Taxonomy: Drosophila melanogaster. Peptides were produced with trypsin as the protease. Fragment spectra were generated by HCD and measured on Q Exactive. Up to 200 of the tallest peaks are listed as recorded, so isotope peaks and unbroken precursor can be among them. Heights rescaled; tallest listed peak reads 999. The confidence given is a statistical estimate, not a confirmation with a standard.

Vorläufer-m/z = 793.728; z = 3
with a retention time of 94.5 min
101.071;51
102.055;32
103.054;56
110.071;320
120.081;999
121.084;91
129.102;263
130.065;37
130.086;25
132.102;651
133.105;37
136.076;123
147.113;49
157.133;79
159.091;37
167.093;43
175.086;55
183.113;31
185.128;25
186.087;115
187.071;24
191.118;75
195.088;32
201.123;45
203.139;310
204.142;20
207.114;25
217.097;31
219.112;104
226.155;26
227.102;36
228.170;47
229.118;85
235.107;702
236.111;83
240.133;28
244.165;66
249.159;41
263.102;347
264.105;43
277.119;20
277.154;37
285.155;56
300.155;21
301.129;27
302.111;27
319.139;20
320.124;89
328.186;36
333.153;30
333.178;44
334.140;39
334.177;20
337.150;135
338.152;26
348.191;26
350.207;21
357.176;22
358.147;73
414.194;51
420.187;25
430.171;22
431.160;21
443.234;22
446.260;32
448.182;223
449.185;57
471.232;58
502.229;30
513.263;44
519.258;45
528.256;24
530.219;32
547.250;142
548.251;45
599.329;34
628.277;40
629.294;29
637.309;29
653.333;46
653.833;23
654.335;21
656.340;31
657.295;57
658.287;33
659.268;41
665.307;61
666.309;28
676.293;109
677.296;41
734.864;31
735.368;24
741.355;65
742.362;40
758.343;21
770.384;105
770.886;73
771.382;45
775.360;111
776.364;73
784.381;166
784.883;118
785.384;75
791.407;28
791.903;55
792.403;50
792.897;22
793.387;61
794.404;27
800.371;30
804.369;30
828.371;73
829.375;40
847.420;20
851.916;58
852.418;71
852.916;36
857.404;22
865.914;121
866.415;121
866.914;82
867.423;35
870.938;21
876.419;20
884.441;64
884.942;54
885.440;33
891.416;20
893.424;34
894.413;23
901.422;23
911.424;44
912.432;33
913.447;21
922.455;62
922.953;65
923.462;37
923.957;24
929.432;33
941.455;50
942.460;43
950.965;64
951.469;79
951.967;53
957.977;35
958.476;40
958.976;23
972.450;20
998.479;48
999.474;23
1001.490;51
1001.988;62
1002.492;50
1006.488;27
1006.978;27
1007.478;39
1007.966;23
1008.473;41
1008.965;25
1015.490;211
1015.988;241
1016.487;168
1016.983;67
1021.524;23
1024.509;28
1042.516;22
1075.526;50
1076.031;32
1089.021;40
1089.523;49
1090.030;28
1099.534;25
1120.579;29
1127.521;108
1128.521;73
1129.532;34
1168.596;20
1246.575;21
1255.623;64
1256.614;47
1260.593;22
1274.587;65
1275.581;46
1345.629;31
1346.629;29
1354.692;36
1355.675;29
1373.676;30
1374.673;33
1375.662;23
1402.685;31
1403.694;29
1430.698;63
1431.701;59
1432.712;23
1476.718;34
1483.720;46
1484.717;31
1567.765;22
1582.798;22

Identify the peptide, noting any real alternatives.
DFGQVEVKPEMIGHYLGEFAL
Match probability: 0.99
Competing matches: n/a

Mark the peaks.
* 101.07 = Imm-Q
* 102.06 = Imm-E
* 110.07 = Imm-H
* 120.08 = Imm-F
* 121.08 = Imm-F iso1
* 132.10 = y1
* 133.11 = y1 iso1
* 136.08 = Imm-Y
* 167.09 = internal-GH-28
* 185.13 = y2-18
* 186.09 = internal-GQ
* 187.07 = internal-GE
* 191.12 = internal-FA-28
* 195.09 = internal-GH
* 201.12 = internal-VE-28
* 203.14 = y2
* 204.14 = y2 iso1
* 219.11 = internal-FA
* 226.16 = internal-KP
* 227.10 = internal-PE
* 228.17 = internal-VK
* 229.12 = internal-VE
* 235.11 = a2
* 236.11 = a2 iso1
* 249.16 = internal-YL-28
* 263.10 = b2
* 264.11 = b2 iso1
* 277.12 = internal-EF
* 277.15 = internal-YL
* 285.16 = internal-GQV
* 300.16 = internal-LGE
* 301.13 = internal-HY
* 302.11 = b3-18
* 320.12 = b3
* 328.19 = internal-VEV
* 333.15 = internal-FGQ
* 334.14 = internal-GEF
* 334.18 = internal-YLG
* 350.21 = y3
* 357.18 = internal-QVE
* 420.19 = a4
* 430.17 = b4-18
* 431.16 = b4-17
* 448.18 = b4
* 449.19 = b4 iso1
* 471.23 = internal-IGHY
* 519.26 = a5
* 530.22 = b5-17
* 547.25 = b5
* 548.25 = b5 iso1
* 658.29 = b6-18
* 659.27 = b6-17
* 665.31 = internal-PEMIGH
* 666.31 = internal-PEMIGH iso1
* 676.29 = b6
* 677.30 = b6 iso1
* 775.36 = b7
* 776.36 = b7 iso1
* 784.38 = b14^2+
* 784.88 = b14^2+ iso1
* 785.38 = b14^2+ iso2
* 857.40 = b15-17^2+
* 865.91 = b15^2+
* 866.42 = b15^2+ iso1
* 866.91 = b15^2+ iso2
* 867.42 = b15^2+ iso3
* 913.45 = b16-18^2+
* 922.46 = b16^2+
* 922.95 = b16^2+ iso1
* 923.46 = b16^2+ iso2
* 923.96 = b16^2+ iso3
* 950.97 = b17^2+
* 951.47 = b17^2+ iso1
* 951.97 = b17^2+ iso2
* 957.98 = y17-17^2+
* 958.48 = y17-17^2+ iso1
* 958.98 = y17-17^2+ iso2
* 1015.49 = b18^2+
* 1015.99 = b18^2+ iso1
* 1016.49 = b18^2+ iso2
* 1016.98 = b18^2+ iso3
* 1021.52 = y18-18^2+
* 1089.02 = b19^2+
* 1089.52 = b19^2+ iso1
* 1090.03 = b19^2+ iso2
* 1260.59 = b11
* 1355.68 = b12-18
* 1373.68 = b12
* 1374.67 = b12 iso1
* 1430.70 = b13
* 1431.70 = b13 iso1
* 1432.71 = b13 iso2
* 1476.72 = y13
* 1567.77 = b14

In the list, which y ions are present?
y1, y2, y3 and y13.